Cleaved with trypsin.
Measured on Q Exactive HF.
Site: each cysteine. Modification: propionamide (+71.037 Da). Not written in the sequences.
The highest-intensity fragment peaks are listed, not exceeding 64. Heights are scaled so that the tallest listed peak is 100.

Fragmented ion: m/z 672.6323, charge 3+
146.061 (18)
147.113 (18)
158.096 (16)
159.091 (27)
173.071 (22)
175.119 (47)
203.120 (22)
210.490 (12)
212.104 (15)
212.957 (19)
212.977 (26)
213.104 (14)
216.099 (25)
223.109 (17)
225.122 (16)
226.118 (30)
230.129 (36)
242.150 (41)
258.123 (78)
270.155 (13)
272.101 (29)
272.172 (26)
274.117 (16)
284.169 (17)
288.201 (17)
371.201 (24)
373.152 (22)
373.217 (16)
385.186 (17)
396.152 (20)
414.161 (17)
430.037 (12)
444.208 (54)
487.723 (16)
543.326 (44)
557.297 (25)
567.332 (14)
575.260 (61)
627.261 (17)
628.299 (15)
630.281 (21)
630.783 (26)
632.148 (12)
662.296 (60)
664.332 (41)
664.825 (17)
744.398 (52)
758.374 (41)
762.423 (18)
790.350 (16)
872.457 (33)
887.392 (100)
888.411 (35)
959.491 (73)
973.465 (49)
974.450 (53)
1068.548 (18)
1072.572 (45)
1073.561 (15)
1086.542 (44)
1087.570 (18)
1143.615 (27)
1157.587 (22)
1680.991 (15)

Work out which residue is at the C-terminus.
The residue is arginine (R).

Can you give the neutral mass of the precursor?
2014.875 Da, i.e. (m/z − 1.00728) × 3.

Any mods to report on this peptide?
No modifications to list.

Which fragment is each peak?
{"y1": 175.119, "a2": 223.109, "int PGMS": 373.152, "b3-H2O": 396.152, "b3": 414.161, "y7++": 444.208, "y8++": 487.723, "y4": 575.260, "b5": 628.299, "y11++": 630.281, "y11++ iso1": 630.783, "y5": 662.296, "y6": 790.350, "y7": 887.392, "y8": 974.450}

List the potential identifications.
1. YSYLTEPGMSPQSPCER: 0.99

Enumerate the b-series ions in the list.
b3 and b5.

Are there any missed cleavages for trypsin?
No site was missed.